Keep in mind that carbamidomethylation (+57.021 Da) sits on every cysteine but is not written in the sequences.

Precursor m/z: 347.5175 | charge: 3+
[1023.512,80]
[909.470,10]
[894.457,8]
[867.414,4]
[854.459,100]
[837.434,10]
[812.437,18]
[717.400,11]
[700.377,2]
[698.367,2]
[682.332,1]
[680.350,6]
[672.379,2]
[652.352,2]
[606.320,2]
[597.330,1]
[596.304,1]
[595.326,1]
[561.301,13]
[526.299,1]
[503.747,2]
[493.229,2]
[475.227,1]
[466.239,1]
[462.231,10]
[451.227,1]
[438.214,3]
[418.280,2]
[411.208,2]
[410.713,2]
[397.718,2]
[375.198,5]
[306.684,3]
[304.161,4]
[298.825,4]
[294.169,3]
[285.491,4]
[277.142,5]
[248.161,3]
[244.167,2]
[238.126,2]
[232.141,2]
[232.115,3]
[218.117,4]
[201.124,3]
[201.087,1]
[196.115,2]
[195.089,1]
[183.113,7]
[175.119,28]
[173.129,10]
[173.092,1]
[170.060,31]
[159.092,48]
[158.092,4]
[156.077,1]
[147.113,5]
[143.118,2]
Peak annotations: 175.119 y1, 304.161 y2, 375.198 y3, 462.231 y4, 561.301 y5, 717.400 y6, 854.459 y7, 285.491 y7(3+), 158.092 y1-17, 700.377 y6-17, 837.434 y7-17, 232.115 b3-17(2+), 173.092 int(AE-28), 201.087 int(AE), 294.169 int(HR), 159.092 immonium W
Possible sequences:
1. WHRVSAER, 99%
Molecular formula: C45H69N17O12
Monoisotopic mass: 1039.5312 Da

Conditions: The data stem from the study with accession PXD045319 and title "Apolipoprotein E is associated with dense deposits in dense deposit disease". In terms of species, the sample is from Homo sapiens. Conditions of this sample: material: laser-microdissected glomeruli (FFPE kidney biopsy); clinical group: C3 glomerulonephritis. Digestion of the proteins employed trypsin.